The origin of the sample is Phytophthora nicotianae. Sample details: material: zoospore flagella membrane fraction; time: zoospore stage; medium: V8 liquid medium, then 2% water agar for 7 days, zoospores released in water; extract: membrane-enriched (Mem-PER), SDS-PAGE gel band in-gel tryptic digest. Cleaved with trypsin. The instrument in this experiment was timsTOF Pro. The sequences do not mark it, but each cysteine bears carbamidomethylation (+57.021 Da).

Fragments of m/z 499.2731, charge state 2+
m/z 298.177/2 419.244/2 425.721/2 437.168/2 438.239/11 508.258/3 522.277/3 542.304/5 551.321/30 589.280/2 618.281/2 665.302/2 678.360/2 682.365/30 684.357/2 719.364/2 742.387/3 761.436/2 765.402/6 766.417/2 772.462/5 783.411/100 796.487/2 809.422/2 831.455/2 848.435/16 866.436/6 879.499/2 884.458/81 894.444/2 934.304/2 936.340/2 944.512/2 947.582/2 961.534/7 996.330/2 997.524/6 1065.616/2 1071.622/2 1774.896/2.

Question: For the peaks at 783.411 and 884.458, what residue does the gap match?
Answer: The gap is 101.047, which matches threonine (T), residue mass 101.048.

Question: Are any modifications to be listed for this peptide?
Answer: None.

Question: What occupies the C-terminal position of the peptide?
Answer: It is lysine (K).

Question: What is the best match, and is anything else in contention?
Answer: ITTMIGFSK
How sure: 99%
Close rivals: none close

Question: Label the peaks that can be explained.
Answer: b3-H2O 298.177, y4 438.239, b5-H2O 542.304, y5 551.321, y6 682.365, y7-H2O 765.402, y7 783.411, y8 884.458

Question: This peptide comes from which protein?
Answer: Phenol acid carboxylase (AM587_10006366, W2GN33), residues 107 to 115 (shared; other genes: 1).

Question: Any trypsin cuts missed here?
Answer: The peptide contains none.

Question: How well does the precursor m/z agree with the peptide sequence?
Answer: That is an error of +0.2 ppm, since the calculated m/z is 499.2730.